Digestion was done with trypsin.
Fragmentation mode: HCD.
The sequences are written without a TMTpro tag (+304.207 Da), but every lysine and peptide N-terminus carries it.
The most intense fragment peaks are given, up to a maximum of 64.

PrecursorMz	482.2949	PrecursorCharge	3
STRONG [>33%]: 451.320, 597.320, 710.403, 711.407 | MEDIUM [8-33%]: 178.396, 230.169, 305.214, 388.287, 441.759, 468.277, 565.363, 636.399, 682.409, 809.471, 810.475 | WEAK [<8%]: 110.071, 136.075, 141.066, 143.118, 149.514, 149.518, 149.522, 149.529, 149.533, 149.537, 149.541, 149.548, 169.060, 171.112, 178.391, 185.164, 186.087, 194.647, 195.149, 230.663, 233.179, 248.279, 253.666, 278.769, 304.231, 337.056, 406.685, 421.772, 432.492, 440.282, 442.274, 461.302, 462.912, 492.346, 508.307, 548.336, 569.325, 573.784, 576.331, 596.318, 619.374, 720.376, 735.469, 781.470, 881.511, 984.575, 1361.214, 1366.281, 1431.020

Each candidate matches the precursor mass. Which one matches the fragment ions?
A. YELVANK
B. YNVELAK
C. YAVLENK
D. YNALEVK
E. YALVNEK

A

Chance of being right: 99%
Peak annotations: 451.320 y1+, 565.363 y2+, 636.399 y3+, 735.469 y4+, 468.277 b1+, 597.320 b2+, 710.403 b3+, 809.471 b4+, 548.336 y2-NH3+, 619.374 y3-NH3+, 440.282 a1+, 569.325 a2+, 682.409 a3+, 143.118 int(VA-CO), 171.112 int(VA), 186.087 int(AN), 136.075 imm(Y), 305.214 cleaved tag